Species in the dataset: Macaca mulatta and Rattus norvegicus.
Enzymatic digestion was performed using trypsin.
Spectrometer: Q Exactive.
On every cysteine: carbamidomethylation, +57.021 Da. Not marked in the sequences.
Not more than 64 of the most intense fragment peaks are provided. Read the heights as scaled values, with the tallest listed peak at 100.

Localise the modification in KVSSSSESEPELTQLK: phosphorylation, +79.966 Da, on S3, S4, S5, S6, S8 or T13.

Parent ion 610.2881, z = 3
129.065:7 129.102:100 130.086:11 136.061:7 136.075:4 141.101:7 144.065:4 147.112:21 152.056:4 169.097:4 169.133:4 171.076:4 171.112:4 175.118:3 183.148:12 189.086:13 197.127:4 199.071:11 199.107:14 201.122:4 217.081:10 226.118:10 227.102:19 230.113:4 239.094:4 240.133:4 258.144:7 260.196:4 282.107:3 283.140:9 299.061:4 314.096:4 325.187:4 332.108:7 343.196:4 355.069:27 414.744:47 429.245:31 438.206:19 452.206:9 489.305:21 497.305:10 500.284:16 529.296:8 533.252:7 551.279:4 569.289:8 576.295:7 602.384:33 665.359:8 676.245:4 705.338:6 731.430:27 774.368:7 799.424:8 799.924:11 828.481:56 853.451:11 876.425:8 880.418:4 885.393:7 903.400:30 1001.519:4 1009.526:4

Site = S8; peptide = KVSSSSES(ph)EPELTQLK. S8, not S6, is consistent with b6 at 576.295 and b7 at 705.338. For b6 at 576.295 and b7 at 705.338, S8 gives a match and placement on S5 gives none. The signal assigned to b6 at 576.295 and b7 at 705.338 is compatible with S8 and not with S4.

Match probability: 0.98
Peak labels: y1 +K = 147.112 | y2 +L = 260.196 | y4 +TQ = 489.305 | y5 +L = 602.384 | y6 +E = 731.430 | y7 +P = 828.481 | y7²⁺ = 414.744 | b6 = 576.295 | b7 +E = 705.338 | y1-H2O = 129.102 | y1-NH3 = 130.086 | b8-H3PO4 = 774.368 | b9-H3PO4 = 903.400 | b9-H3PO4²⁺ = 452.206 | int LTQ-H2O = 325.187 | int LTQ = 343.196 | int PELTQ = 569.289